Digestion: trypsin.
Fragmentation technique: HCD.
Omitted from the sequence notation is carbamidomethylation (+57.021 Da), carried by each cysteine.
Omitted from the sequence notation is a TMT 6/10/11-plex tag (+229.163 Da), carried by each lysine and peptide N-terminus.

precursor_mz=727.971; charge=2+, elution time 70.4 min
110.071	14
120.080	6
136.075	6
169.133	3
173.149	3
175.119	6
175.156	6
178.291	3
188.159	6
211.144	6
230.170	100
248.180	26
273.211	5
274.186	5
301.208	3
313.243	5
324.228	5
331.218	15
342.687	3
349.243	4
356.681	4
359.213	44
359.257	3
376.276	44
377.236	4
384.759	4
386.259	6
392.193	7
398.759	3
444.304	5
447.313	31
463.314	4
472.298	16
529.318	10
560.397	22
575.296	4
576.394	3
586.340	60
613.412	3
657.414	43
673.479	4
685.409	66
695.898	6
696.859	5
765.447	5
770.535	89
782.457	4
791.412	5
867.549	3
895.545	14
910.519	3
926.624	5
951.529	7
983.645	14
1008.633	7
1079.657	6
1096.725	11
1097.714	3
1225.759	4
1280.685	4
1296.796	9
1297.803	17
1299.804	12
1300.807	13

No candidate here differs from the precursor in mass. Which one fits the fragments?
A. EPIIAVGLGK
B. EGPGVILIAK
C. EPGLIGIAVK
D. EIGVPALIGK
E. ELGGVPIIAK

E

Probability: 99%
Explained peaks:
211.144,PI internal
230.170,tag ion
324.228,PII internal
331.218,a1
359.213,b1
376.276,y1
444.304,a2
447.313,y2
472.298,b2
529.318,b3
560.397,y3
586.340,b4
657.414,a5
673.479,y4
685.409,b5
770.535,y5
782.457,b6
867.549,a7
895.545,b7
926.624,y7
983.645,y8
1008.633,b8
1079.657,b9
1096.725,y9